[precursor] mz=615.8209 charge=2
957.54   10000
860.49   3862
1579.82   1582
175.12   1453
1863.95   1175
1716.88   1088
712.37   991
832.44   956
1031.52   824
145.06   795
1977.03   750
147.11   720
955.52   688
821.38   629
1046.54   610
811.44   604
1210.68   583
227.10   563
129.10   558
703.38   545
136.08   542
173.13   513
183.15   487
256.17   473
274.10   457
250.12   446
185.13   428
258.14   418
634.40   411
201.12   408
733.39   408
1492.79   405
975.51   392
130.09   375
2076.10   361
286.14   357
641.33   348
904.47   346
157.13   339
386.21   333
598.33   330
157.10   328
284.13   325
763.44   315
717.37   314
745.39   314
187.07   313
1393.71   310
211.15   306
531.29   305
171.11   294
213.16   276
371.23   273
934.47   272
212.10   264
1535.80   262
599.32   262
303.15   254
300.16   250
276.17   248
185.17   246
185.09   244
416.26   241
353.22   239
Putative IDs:
  SGEPPEGFLAVK, high
PTMs: none; Elemental formula: C56H87N13O18; Precursor error: -1.6 ppm; Backbone bonds with an ion: 6 of 11; Protein: 3-oxoacyl-[acyl-carrier-protein] reductase (fabG12, A0ABY3Z9G3); Residues: 35-46; Neutral mass: 1229.627 Da
Labelled peaks:
m/z 129.10: y1-H2O+
m/z 130.09: y1-NH3+
m/z 145.06: b2+
m/z 147.11: y1+
m/z 274.10: b3+
m/z 284.13: int(GEP)
m/z 634.40: y6+
m/z 641.33: int(PPEGFL)
m/z 763.44: y7+
m/z 860.49: y8+
m/z 957.54: y9+

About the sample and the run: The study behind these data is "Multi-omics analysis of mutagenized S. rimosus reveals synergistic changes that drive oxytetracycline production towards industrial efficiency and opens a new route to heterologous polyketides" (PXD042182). The sample derives from Streptomyces rimosus subsp. rimosus. Conditions of this sample: material: cells. Proteolysis: trypsin. What were the spectra measured on? Q Exactive HF. The software merged each recognised isotope cluster into one peak at charge 1.